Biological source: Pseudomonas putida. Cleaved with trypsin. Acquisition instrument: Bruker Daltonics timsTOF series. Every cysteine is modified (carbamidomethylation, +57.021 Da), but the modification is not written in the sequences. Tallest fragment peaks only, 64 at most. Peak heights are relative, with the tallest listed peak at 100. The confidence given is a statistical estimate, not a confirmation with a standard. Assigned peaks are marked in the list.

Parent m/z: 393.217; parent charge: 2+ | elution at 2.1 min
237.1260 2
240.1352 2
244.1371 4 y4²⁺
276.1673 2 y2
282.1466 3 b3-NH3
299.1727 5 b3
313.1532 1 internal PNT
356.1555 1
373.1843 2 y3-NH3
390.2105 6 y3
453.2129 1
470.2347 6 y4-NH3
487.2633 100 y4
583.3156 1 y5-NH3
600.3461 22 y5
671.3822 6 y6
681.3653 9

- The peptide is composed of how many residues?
  7 residues long.

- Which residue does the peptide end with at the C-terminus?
  R (arginine).

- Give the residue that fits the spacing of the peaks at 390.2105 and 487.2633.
  The step is 97.0528; proline (P) has residue mass 97.0528 and matches it.

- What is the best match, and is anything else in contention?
  1. NALPNTR: confident